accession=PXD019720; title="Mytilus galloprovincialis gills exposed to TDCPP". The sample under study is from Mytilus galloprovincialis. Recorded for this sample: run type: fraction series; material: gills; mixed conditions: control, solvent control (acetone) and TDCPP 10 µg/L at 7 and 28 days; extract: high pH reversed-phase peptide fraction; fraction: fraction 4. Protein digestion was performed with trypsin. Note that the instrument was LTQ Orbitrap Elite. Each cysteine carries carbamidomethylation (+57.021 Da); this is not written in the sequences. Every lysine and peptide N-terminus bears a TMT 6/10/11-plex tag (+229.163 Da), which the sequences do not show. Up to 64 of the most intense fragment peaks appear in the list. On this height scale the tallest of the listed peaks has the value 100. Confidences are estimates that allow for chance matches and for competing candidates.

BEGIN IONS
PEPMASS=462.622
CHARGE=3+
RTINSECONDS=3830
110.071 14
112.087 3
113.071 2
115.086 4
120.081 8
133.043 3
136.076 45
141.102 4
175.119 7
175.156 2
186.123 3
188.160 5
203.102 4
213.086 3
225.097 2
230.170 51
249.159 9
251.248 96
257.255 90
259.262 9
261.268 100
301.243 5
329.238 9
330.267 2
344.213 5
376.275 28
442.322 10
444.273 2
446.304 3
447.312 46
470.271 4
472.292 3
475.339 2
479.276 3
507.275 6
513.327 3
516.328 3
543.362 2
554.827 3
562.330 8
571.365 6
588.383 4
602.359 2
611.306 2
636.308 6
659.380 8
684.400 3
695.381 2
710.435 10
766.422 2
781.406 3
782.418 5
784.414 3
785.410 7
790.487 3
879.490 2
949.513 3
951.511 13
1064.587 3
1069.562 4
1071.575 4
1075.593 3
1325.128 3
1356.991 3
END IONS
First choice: VLERPN[+0.9840]AK
Confidence in the match: confident
Formula: C56[13C]8H110N14[15N]2O17; Monoisotopic mass: 1384.8444 Da; Matched intensity: 24%; Bonds covered: 5 of 7; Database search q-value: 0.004; Source protein: non-specific serine/threonine protein kinase (MGAL_10B009719, A0A8B6DTD9); Location: 160-167; Residues the ladder does not order: R4-N6
Marked peaks: 230.17 = whole tag, 447.31 = y2, 376.28 = y1, 442.32 = b2, 710.44 = b4-NH3, 329.24 = b1, 571.37 = b3, 301.24 = a1, 470.27 = b6 2+, 112.09 = Imm-R-NH3